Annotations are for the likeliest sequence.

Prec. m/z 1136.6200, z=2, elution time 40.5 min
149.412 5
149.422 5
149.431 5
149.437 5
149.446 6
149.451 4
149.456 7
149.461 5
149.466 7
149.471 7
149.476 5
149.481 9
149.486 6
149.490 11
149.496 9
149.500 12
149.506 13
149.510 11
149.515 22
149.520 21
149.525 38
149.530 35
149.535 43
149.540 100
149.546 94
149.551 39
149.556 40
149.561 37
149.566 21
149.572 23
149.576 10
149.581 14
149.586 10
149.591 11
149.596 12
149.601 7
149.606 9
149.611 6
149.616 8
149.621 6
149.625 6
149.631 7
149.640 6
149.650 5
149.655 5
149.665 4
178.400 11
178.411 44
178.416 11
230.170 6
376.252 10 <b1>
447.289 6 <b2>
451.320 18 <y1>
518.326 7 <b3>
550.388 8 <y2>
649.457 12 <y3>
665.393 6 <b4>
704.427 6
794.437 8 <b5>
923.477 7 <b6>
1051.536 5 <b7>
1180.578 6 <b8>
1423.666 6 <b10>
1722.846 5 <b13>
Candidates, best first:
1. [TMTpro]-AAAFEEQENETVVVK[TMTpro] (prob. 0.90)
Modified residues: a TMTpro tag on the N-terminus and a TMTpro tag on K15
Molecular formula: C88[13C]14H164N20[15N]4O33
Error: +0.5 ppm
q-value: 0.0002
Protein match: Talin-1 (TLN1, Q9Y490)
Residues: 2477-2491
Protein's organism: Homo sapiens
Observed mass: 2271.225 Da
Order not shown by the fragments: N9-E10, T11-V12

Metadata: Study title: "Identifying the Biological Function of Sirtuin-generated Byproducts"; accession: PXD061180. The sample was prepared from Homo sapiens. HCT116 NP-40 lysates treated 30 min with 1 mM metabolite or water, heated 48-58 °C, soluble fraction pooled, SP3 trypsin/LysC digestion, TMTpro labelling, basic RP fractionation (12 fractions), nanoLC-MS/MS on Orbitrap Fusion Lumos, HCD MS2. Conditions of this sample: strain: HCT116; material: cell lysate; extract: soluble fraction after 48-58 °C heat gradient; multiplexed treatments: water control, O-acetyl-ADP-ribose, ADP-ribose, nicotinamide, NAD, AMP (1 mM each). Digestion protease: trypsin. Spectra were recorded on Orbitrap Fusion Lumos using HCD fragmentation.